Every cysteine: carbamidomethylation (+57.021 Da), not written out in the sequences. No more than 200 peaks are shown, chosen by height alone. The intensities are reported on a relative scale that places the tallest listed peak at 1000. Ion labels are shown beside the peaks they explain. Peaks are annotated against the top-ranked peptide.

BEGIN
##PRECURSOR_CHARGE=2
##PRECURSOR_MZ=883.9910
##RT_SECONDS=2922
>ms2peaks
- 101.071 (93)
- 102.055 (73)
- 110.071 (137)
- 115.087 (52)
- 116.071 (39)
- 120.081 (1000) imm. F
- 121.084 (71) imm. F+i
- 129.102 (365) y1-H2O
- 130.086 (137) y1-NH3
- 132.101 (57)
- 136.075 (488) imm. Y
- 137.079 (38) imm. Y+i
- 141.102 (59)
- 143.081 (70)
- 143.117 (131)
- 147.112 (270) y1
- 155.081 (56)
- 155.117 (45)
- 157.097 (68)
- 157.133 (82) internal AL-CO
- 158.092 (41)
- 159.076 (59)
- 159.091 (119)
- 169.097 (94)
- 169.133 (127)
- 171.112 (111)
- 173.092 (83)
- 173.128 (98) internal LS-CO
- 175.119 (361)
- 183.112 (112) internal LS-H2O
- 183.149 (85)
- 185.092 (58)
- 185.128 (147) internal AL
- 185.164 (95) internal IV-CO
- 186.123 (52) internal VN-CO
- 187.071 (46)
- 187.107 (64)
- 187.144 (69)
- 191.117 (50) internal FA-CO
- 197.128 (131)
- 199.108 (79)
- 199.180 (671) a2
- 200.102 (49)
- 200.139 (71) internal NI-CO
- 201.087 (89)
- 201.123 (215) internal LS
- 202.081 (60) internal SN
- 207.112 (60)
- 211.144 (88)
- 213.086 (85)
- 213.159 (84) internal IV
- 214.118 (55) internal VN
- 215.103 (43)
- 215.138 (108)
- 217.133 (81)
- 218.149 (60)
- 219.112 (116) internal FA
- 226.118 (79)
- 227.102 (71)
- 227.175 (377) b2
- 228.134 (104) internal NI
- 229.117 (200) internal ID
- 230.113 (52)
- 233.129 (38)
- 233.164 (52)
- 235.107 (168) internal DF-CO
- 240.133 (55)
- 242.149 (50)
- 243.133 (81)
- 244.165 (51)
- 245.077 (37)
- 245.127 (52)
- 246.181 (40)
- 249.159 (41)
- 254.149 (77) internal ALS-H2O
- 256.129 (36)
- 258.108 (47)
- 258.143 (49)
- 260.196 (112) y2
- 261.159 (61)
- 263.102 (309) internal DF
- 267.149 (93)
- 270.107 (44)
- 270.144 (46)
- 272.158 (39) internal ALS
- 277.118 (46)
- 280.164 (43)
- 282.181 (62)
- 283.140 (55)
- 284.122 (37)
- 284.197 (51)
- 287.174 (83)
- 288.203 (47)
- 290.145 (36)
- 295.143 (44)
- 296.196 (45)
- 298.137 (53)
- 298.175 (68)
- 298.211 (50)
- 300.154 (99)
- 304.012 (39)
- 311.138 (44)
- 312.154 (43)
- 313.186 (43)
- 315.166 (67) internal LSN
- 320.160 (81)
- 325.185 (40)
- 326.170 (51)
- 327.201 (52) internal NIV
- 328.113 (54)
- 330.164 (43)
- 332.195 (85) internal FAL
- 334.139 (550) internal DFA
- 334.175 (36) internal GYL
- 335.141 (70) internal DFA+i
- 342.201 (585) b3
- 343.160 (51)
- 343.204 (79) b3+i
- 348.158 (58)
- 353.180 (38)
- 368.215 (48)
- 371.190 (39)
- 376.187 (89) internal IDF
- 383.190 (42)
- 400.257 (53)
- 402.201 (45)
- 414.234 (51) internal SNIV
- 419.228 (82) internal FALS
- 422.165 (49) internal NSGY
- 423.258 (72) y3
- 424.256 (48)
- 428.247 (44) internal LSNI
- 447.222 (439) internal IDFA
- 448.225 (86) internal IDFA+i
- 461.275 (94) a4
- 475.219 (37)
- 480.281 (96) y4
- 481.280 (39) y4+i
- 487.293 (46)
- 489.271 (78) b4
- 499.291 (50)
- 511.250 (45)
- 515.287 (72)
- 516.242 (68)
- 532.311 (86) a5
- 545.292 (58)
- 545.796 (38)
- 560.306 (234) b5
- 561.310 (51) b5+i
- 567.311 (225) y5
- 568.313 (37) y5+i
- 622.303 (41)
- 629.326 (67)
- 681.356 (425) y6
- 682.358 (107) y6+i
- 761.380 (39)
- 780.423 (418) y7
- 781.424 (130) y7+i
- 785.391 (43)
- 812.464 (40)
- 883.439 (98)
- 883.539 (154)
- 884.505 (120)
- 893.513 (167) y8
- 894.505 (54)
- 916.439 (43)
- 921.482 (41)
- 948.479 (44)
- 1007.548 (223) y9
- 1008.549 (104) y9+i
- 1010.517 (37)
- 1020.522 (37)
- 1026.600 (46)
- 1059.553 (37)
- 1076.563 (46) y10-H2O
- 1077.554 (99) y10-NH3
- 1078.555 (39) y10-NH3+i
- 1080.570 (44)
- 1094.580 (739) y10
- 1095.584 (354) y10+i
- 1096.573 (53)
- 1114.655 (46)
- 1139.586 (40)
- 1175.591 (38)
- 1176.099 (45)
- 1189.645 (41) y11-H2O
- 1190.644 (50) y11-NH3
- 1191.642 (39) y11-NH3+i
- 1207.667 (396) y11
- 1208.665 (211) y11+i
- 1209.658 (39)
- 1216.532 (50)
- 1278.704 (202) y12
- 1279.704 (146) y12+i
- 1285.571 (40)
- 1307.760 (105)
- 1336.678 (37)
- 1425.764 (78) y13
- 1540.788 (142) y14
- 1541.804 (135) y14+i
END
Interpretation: LIDFALSNIVNSGYLK [99%]
Molecular formula: C82H131N19O24 | Precursor error: +3.4 ppm | Cleavages seen: 14 of 15 | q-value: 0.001 | Measured neutral mass: 1765.967 Da

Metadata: Sample conditions: organism: Homo sapiens; material: ancient dental calculus; protein fraction: insoluble (GuHCl). The proteins were cleaved with trypsin.